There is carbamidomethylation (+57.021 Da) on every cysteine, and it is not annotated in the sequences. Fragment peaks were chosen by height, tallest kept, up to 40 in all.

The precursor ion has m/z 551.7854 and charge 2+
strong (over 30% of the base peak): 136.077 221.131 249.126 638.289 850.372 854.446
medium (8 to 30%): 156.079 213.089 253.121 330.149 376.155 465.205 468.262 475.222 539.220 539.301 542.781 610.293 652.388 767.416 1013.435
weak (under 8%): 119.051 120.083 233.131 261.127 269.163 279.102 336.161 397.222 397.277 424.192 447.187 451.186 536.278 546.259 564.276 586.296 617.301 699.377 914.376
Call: TFSDLAAQLH [99%]
PTMs: none
Molecular formula: C49H75N13O16
Precursor error: +9.8 ppm
Explained intensity: 49%
Species: Homo sapiens
Precursor neutral mass: 1101.556 Da
Order taken from the database: T1-F2
Fragment assignments:
  221.131 a2
  854.446 y8
  249.126 b2
  539.301 y5
  468.262 y4
  767.416 y7
  542.781 parent-H2O^2
  652.388 y6
  156.079 y1
  269.163 y2
  451.186 b4
  336.161 b3
  120.083 imm(F)
  564.276 b5
  617.301 b6-H2O
  536.278 a5
  397.222 y3
  546.259 b5-H2O

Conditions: Sample organism: Homo sapiens. Fragmented by HCD.